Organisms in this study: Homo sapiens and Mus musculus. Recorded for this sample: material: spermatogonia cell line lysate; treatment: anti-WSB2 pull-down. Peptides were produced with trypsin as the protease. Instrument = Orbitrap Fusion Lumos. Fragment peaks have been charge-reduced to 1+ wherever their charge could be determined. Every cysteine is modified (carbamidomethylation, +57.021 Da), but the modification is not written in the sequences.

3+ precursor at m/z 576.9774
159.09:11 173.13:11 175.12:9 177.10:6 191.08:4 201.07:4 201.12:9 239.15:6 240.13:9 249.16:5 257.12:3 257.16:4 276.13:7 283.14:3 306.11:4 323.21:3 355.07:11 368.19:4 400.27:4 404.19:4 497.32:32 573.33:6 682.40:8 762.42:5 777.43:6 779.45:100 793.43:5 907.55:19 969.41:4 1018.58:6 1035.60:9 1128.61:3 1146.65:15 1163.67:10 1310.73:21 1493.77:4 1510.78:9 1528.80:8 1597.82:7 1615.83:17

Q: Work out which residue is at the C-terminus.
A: Arginine, R.

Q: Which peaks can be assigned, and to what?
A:
175.12: y1 +R
400.27: y3 +PK
497.32: y4 +P
249.16: y4²⁺
682.40: y6 +GQ
779.45: y7 +P
907.55: y8 +K
1035.60: y9 +Q
1163.67: y10 +Q
1310.73: y11 +F
1528.80: y12 +W(+31.99)
1615.83: y13 +S
201.12: b2 +LS
1018.58: y9-NH3
1146.65: y10-NH3
1597.82: y13-H2O
173.13: a2
257.12: int. QQ
257.16: int. QK
276.13: int. FQ
283.14: int. PGQ
306.11: int. SW(+31.99)
323.21: int. PPK
404.19: int. FQQ
159.09: imm W

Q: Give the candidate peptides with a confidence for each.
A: LSW(+31.99)FQQKPGQPPKR
How sure: fairly confident